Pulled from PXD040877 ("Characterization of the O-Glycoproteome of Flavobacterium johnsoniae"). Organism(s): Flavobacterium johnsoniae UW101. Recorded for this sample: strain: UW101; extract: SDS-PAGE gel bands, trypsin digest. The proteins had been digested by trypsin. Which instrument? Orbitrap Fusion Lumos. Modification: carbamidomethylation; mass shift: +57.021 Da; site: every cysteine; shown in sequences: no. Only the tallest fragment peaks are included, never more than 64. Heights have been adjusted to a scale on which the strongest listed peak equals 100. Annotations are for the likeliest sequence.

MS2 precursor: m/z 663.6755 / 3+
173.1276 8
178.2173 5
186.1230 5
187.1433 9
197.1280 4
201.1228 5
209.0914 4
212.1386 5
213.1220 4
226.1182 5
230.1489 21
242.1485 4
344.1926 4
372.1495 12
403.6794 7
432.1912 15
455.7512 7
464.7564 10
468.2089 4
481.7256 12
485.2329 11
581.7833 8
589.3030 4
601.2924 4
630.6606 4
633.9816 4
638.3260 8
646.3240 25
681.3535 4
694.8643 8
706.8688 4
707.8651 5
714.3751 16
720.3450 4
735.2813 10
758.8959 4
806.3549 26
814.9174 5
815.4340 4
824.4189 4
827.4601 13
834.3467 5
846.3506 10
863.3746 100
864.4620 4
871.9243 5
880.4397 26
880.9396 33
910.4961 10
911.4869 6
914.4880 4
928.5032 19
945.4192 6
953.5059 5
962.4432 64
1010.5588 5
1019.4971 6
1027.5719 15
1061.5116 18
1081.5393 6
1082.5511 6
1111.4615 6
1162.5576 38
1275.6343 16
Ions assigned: y5 = 589.3030, y6 +G = 646.3240, y7 +C = 806.3549, y7++ = 403.6794, y8 +G = 863.3746, y8++ = 432.1912, y9 +V = 962.4432, y9++ = 481.7256, y10 +V = 1061.5116, y11 +T = 1162.5576, y11++ = 581.7833, y12 +I = 1275.6343, y12++ = 638.3260, y13++ +L = 694.8643, y14++ +Q = 758.8959, y16++ +NE = 880.4397, b2 +TK = 230.1489, b3 +N = 344.1926, b5 +EQ = 601.2924, b6 +L = 714.3751, b7 +I = 827.4601, b8 +T = 928.5032, b8++ = 464.7564, b9 +V = 1027.5719, y8-NH3 = 846.3506, y9-NH3 = 945.4192, y16-NH3++ = 871.9243, b2-H2O = 212.1386, b2-NH3 = 213.1220, b8-H2O = 910.4961, b8-NH3 = 911.4869, b8-H2O++ = 455.7512, int(TV-CO) = 173.1276, int(TV) = 201.1228, int(QL) = 242.1485, int(NEQ) = 372.1495, int(NEQL) = 485.2329, y16++ isotope = 880.9396
Suggested sequence: TKNEQLITVVGCGGNRDK
How sure: 99%
Chemical formula: C81H141N27O29S | Calculated mass: 1988.0109 Da | Error: -3.1 ppm | Bonds covered: 12 of 17 | Protein's organism: Flavobacterium johnsoniae | Stretches of unproven order: T1-K2, G14-K18